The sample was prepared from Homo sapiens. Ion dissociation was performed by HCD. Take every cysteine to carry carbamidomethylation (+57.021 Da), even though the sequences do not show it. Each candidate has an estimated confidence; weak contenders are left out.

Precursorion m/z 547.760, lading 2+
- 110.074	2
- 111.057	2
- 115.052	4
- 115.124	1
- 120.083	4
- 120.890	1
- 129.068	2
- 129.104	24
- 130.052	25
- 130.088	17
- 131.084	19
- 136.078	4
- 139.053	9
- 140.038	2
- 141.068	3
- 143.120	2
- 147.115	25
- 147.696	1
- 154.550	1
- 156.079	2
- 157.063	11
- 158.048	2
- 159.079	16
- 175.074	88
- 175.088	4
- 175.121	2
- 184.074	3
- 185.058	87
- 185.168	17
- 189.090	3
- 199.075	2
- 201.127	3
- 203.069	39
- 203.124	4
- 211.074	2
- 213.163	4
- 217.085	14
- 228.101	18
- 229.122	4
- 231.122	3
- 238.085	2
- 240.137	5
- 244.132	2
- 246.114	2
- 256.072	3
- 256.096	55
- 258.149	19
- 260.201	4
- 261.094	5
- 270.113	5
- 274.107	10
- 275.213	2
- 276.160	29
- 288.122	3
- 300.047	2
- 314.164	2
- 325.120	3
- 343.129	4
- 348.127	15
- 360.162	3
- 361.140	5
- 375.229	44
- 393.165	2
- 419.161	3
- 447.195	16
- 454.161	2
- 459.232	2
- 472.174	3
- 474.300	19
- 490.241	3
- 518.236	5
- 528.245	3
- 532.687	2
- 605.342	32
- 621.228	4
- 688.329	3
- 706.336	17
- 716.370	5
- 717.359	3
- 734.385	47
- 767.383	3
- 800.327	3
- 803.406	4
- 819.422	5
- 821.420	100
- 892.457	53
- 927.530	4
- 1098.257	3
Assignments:
m/z 129.10: y1-H2O
m/z 130.09: y1-NH3
m/z 131.08: SA-CO internal
m/z 141.07: SA-H2O internal
m/z 147.12: y1
m/z 159.08: SA internal
m/z 175.07: a2
m/z 185.06: b2-H2O
m/z 189.09: SE-CO internal
m/z 199.08: SE-H2O internal
m/z 201.13: VE-CO internal
m/z 203.07: b2
m/z 203.12: MV-CO internal
m/z 217.09: SE internal
m/z 229.12: VE internal
m/z 231.12: MV internal
m/z 246.11: a3
m/z 256.10: b3-H2O
m/z 258.15: y2-H2O
m/z 261.09: EM internal
m/z 270.11: ASE-H2O internal
m/z 274.11: b3
m/z 276.16: y2
m/z 288.12: ASE internal
m/z 343.13: b4-H2O
m/z 348.13: SEM internal
m/z 360.16: EMV internal
m/z 361.14: b4
m/z 375.23: y3
m/z 447.20: SEMV internal
m/z 459.23: EMVV internal
m/z 472.17: b5-H2O
m/z 474.30: y4
m/z 605.34: y5
m/z 621.23: b6
m/z 716.37: y6-H2O
m/z 717.36: y6-NH3
m/z 734.39: y6
m/z 803.41: y7-H2O
m/z 821.42: y7
m/z 892.46: y8
Proposed peptides:
#1 DSASEMVVEK (confidence 99%)
Modified residues: none; Elemental formula: C44H75N11O19S; Precursor neutral mass: 1093.505 Da; Order taken from the database: D1-S2